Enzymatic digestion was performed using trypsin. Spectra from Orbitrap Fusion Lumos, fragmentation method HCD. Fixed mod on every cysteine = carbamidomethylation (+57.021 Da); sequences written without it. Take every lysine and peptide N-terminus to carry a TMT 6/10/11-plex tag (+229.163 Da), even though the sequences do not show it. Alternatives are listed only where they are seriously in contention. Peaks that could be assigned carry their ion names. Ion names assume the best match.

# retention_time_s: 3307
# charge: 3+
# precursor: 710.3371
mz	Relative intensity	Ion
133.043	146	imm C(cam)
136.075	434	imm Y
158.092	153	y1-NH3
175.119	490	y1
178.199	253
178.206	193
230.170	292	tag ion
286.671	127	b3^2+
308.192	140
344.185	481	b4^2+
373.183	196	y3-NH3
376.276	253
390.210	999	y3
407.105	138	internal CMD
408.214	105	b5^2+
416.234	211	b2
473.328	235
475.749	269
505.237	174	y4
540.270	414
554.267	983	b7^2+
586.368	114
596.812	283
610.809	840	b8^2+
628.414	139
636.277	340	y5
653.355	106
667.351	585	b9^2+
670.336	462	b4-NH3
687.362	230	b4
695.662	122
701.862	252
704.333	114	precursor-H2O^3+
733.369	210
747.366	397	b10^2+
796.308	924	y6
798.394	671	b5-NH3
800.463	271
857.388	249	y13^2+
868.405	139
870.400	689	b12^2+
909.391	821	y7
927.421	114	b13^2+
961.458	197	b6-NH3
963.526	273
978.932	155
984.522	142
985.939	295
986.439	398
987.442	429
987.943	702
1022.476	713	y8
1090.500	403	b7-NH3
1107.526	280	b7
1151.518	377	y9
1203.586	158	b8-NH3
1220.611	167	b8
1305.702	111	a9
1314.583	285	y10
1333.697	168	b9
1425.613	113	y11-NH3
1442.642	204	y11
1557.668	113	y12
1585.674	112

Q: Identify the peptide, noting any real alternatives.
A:
1. ADRDQYELLCMDNTR - very high

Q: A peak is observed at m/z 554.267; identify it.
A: The ion at m/z 554.267 is b7^2+, corresponding to the first 7 residues (ADRDQYE), charge 2+.